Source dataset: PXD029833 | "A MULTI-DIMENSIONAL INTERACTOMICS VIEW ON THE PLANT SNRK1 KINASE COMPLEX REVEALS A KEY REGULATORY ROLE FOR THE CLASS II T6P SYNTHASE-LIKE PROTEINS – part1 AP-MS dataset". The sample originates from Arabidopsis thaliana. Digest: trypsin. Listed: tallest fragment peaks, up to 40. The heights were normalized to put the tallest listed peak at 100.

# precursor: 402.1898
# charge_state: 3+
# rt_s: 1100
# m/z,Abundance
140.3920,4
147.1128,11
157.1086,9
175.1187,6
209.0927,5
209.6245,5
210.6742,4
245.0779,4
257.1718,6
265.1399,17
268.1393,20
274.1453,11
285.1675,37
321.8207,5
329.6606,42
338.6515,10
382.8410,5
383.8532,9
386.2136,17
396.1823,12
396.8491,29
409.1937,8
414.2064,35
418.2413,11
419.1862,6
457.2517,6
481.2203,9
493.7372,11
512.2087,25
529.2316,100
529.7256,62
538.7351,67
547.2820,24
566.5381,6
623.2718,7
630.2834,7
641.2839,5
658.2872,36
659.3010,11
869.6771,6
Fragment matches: y1 at 147.11 | y3^2 at 209.62 | int ED at 245.08 | a2 at 257.17 | y4-18^2 at 265.14 | b2-17 at 268.14 | y4^2 at 274.15 | b2 at 285.17 | y5-18^2 at 329.66 | a3 at 386.21 | y6^2 at 396.18 | b3 at 414.21 | y3 at 418.24 | b4-17 at 512.21 | b4 at 529.23 | b8^2 at 529.73 | y4 at 547.28 | a5 at 630.28 | b5 at 658.29 | y5-17 at 659.30
Best hit: RQEDEERDK
Reliability: 0.99
Other contenders: n/a
Mods: none
Calculated mass: 1203.5480 Da
Precursor mass error: -0.3 ppm
Intensity explained: 70%
Organism: Arabidopsis thaliana
Residues the ladder does not order: R1-Q2, R7-D8